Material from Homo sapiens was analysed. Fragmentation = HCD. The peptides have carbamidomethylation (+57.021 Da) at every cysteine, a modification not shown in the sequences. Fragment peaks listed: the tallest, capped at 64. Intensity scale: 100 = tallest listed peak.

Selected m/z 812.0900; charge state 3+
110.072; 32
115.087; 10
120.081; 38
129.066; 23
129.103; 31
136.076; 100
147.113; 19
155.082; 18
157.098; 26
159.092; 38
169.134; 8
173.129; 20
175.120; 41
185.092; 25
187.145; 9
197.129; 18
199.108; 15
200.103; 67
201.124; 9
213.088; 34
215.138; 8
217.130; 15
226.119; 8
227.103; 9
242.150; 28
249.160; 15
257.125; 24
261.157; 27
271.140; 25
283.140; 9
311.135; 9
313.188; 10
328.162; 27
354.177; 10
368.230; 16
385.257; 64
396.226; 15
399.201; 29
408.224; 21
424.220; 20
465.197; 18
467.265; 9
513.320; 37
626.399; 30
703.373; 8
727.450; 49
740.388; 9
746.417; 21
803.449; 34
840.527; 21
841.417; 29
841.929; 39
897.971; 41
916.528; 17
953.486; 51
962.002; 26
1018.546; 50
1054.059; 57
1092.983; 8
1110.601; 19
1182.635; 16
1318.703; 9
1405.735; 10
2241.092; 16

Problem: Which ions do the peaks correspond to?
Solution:
147.113 y_1 +K
261.157 y_2 +N
408.224 y_3 +F
746.417 y_6 +PQL
803.449 y_7 +G
916.528 y_8 +L
1110.601 y_10 +GH
1318.703 y_12 +HA
1405.735 y_13 +S
703.373 y_13 2+
897.971 y_16 2+ +LFE
962.002 y_17 2+ +Q
1018.546 y_18 2+ +L
1054.059 y_19 2+ +A
129.066 b_2 +AG
200.103 b_3 +A
328.162 b_4 +Q
399.201 b_5 +A
129.103 y_1-H2O
953.486 y_17-NH3 2+
311.135 b_4-NH3
155.082 int(GP)
226.119 int(PQ)
242.150 int(LQ)
257.125 int(GAQ)
271.140 int(AQA)
283.140 int(GPQ)
313.188 int(QAL)
396.226 int(LGPQ)
110.072 H immonium
120.081 F immonium

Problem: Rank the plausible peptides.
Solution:
1. AGAQALQLFESHAGHLGPQLFNK (very likely)

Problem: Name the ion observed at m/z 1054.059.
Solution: The peak at m/z 1054.059 is the ion y_19 2+, which here means the last 19 residues (ALQLFESHAGHLGPQLFNK), charge 2+.

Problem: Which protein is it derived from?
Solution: Uroporphyrinogen decarboxylase (UROD, P06132), residues 209 to 231.

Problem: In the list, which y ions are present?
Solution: y1, y2, y3, y6, y7, y8, y10, y12, y13, y16, y17, y18 and y19.